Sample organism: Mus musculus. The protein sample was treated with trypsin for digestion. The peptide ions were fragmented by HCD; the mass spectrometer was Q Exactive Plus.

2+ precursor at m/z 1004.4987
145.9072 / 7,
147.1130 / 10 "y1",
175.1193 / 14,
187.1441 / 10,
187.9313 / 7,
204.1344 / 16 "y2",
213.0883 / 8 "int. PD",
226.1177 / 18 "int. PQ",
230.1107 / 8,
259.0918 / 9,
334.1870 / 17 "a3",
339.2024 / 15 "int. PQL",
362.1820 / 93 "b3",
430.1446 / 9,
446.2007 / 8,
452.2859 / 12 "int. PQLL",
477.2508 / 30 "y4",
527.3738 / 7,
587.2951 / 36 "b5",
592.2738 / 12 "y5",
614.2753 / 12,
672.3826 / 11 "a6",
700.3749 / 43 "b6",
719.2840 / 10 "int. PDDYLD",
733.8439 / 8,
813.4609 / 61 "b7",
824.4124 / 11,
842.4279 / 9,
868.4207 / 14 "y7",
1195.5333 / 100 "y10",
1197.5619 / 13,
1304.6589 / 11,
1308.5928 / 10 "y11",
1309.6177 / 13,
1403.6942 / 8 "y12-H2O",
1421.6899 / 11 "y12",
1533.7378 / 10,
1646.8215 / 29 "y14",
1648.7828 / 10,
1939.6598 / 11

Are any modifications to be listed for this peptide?
Yes, the peptide is modified: cyclisation to pyroglutamate on the N-terminus and carbamidomethylation on C14.

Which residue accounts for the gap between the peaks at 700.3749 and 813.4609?
The match is leucine or isoleucine (L/I): gap 113.0860, residue mass 113.0841.

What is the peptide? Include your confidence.
(pyro)-QLHPQLLPDDYLDC(cam)LGK - high

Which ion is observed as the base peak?
m/z 1195.5333 is due to y10, that is, the last 10 residues (PDDYLDCLGK), charge 1+.

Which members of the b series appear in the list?
b3, b5, b6 and b7.

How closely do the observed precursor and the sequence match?
Error in ppm: +2.8 (calculated m/z 1004.4959).

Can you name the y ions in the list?
y1, y2, y4, y5, y7, y10, y11, y12 and y14.